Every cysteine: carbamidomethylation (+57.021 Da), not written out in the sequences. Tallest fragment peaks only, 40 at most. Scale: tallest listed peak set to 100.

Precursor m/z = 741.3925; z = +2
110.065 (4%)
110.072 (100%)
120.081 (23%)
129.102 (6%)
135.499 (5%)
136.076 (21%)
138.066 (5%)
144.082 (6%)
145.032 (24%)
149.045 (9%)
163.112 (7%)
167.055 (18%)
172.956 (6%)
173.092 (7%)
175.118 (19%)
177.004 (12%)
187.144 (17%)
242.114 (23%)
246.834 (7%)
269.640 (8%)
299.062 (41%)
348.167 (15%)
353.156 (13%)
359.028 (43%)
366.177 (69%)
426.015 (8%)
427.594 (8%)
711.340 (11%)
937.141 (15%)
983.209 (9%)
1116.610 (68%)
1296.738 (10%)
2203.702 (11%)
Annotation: y1+ +R (175.118), y10+ (1116.610), b3+ +DLH (366.177), b3-H2O+ (348.167), H immonium (110.072), F immonium (120.081)
Proposed sequence: DLHPFIESPAVTR
Reliability: 60%
Next best: none
Neutral mass: 1480.770 Da

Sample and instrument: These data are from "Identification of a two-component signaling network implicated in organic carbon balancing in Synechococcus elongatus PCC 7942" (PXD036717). The sample was obtained from Synechococcus elongatus PCC 7942 = FACHB-805. Sample details: strain: PCC 7942; material: cells; genotype: sucrose export strain (CscB-SPS); extract: streptavidin-enriched biotinylated proteins; comparison: NblS-APEX2 bait versus parent strain without fusion. Digestion: trypsin. The experiment used Q Exactive as its mass spectrometer. Charge deconvolution was applied to those fragments whose charge was readable.